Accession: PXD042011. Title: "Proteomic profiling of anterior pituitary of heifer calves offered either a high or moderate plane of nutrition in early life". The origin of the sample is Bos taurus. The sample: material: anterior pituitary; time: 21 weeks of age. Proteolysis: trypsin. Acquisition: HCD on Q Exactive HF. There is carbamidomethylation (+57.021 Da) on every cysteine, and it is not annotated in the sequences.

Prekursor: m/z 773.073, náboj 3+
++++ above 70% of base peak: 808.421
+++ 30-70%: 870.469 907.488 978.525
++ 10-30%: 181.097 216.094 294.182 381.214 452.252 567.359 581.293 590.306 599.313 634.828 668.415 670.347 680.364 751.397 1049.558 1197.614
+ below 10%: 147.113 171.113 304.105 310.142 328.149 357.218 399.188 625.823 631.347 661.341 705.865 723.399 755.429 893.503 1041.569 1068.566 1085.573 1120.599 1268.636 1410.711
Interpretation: RLSPITSDPTEAAAVGAVEASFK
Estimated probability: 99%
Other possibilities: none
Chemical formula: C101H165N27O35
Explained intensity: 89%
Cleavages seen: 18 of 22
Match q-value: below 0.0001
Residues whose order the peaks leave open: R1-S3, P4-I5, P9-T10
Marked peaks: 147.113 is y(1), 171.113 is internal AV, 294.182 is y(2), 310.142 is internal PTE-H2O, 328.149 is internal PTE, 357.218 is b(3), 381.214 is y(3), 399.188 is internal PTEA, 452.252 is y(4), 567.359 is b(5), 581.293 is y(5), 590.306 is b(11)-H2O^2, 599.313 is b(11)^2, 625.823 is b(12)-H2O^2, 634.828 is b(12)^2, 661.341 is b(13)-H2O^2, 668.415 is b(6), 670.347 is b(13)^2, 680.364 is y(6), 705.865 is b(14)^2, 751.397 is y(7), 755.429 is b(7), 808.421 is y(8), 870.469 is b(8), 907.488 is y(9), 978.525 is y(10), 1049.558 is y(11), 1068.566 is b(10), 1120.599 is y(12), 1197.614 is b(11), 1268.636 is b(12), 1410.711 is b(14)